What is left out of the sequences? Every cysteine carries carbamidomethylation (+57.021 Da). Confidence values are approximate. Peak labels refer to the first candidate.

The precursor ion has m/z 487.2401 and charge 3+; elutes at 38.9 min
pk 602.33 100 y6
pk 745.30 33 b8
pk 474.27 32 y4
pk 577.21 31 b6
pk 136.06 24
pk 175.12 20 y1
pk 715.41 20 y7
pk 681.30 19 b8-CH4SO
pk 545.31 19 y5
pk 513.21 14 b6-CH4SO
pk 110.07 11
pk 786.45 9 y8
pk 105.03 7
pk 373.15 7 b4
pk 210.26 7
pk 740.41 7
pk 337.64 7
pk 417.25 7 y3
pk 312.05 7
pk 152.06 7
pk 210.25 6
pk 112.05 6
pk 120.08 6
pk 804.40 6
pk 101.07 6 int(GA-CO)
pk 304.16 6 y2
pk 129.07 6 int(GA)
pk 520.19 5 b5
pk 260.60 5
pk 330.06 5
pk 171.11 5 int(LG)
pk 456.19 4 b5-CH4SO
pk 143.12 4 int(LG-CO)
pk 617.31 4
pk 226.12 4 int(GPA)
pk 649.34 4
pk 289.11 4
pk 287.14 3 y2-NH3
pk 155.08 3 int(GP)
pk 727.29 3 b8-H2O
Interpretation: M[+15.9949]GPAM[+15.9949]GPALGAGIER
Estimated probability: 0.99
Not ruled out: -
Modifications: oxidation on M1 and oxidation on M5
Elemental formula: C60H102N18O20S2
Error: +1.7 ppm
Explained intensity: 75%
Protein match: Heterogeneous nuclear ribonucleoprotein M (Hnrnpm, Q9D0E1)
Taxon: Mus musculus

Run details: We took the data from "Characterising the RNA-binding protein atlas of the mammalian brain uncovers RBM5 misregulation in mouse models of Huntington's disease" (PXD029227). Source species: Mus musculus. The sample: material: brain hemisphere dissociated cells; genotype: wild type (R6/2 littermate); treatment: UV cross-linked (254 nm); extract: oligo(dT) pull-down of RNA-bound peptides; method: Q Exactive HF, C18 nanoLC, DDA. The proteins underwent trypsin digestion. Fragmentation by HCD.